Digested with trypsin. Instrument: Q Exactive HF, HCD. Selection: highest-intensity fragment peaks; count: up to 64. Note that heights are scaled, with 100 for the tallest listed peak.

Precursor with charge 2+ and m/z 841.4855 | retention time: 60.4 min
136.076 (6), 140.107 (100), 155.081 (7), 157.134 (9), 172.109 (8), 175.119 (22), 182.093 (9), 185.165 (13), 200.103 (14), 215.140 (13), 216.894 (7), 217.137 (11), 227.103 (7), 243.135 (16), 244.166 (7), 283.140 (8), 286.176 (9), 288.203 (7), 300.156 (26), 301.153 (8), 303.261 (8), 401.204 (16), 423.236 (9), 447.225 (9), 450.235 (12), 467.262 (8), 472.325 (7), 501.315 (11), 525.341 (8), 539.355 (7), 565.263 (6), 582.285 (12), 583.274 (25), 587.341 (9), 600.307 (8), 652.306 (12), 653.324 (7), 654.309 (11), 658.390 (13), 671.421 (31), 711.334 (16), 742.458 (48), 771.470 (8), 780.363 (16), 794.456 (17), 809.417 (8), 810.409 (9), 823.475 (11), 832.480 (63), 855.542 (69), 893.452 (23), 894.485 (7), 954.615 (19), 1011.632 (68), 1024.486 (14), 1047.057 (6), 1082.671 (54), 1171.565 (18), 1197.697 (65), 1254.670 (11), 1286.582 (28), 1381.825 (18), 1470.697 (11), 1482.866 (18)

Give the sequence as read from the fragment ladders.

With a charge of 2+, the precursor at m/z 841.4855 amounts to 1680.956 Da as a neutral molecule.

y ions: C-terminus first, starting mass water plus a proton (19.018):
y1 175.119: +156.101 = R
y2 288.203: +113.084 = L/I
y4 501.315: +213.112 = a gap that could be G + R, or N + V
y6 671.421: +170.106 = a gap that could be A + V, or G + L/I
y7 742.458: +71.037 = A
y8 855.542: +113.084 = L/I
y9 954.615: +99.073 = V
y10 1011.632: +57.017 = G
y11 1082.671: +71.039 = A
y12 1197.697: +115.026 = D
y 1381.825: +184.128 = a gap that could be A + L/I
y 1482.866: +101.041 = T
From the end of the y ladder to the whole peptide (MH+): 199.10 = a gap that could be A + Q

Take a proton (1.007) as the start and read the b series from the N-terminus:
b2 200.103: +199.096 = a gap that could be A + Q
b3 301.153: +101.050 = T

These steps get as far as <gap 199.096>T<gap 184.128>DAGVLA<gap 170.106><gap 213.112>LR, leaving the gaps open. Any L could be I.

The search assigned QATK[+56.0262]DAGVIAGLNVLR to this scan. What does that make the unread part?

199.096 = QA (calculated 199.096)
184.128 = K[+56.0262] (calculated 184.121)
170.106 = GL (calculated 170.106)
213.112 = NV (calculated 213.111)
Peptide mass: 1680.952 Da (calculated).

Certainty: 90%
Annotated peaks: {"175.119": "y1", "288.203": "y2", "501.315": "y4", "671.421": "y6", "742.458": "y7", "855.542": "y8", "954.615": "y9", "1011.632": "y10", "1082.671": "y11", "1197.697": "y12", "1381.825": "y13", "1482.866": "y14", "200.103": "b2", "301.153": "b3", "182.093": "b2-H2O", "283.140": "b3-H2O", "467.262": "b4-H2O", "582.285": "b5-H2O", "583.274": "b5-NH3", "653.324": "b6-H2O", "654.309": "b6-NH3", "711.334": "b7-NH3", "809.417": "b8-H2O", "810.409": "b8-NH3", "172.109": "a2", "832.480": "precursor-H2O^2", "286.176": "internal TK[+56.0262]", "300.156": "internal K[+56.0262]D", "401.204": "internal TK[+56.0262]D"}